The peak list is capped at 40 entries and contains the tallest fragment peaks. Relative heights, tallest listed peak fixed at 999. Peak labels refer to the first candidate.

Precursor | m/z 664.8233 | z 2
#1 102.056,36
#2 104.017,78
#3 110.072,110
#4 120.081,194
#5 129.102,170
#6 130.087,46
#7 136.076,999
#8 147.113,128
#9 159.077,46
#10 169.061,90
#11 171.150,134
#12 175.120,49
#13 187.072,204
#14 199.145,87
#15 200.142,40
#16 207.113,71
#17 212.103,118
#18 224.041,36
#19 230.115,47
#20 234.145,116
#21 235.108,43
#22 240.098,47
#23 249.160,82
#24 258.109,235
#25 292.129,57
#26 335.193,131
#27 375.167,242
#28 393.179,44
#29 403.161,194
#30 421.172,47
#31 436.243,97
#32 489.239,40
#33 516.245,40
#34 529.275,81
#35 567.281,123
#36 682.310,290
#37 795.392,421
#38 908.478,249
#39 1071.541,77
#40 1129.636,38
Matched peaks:
mz,ion
147.113,y(1)
234.145,y(2)
335.193,y(3)
436.243,y(4)
567.281,y(5)
682.310,y(6)
795.392,y(7)
908.478,y(8)
1071.541,y(9)
187.072,b(2)
258.109,b(3)
421.172,b(4)
129.102,y(1)-H2O
130.087,y(1)-NH3
169.061,b(2)-H2O
240.098,b(3)-H2O
403.161,b(4)-H2O
516.245,b(5)-H2O
102.056,a(1)
159.077,a(2)
230.115,a(3)
393.179,a(4)
207.113,int AY-CO
235.108,int AY
292.129,int GAY
136.076,Imm-Y
Match: EGAYLIDMTTSK
Est. probability: 99%
Modified residues: none
Calculated monoisotopic mass: 1327.6330 Da
Precursor error: -0.7 ppm
Bonds covered: 10 of 11
Source protein: Uncharacterized oxidoreductase YkwC (ykwC, O34948)
Location: 88-99
Stretches of unproven order: E1-G2

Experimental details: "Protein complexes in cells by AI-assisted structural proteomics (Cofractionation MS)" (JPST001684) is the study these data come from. The biological material was derived from Bacillus subtilis subsp. subtilis str. 168. The sample: strain: 168. The digestion used trypsin. Analysis was carried out on Q Exactive.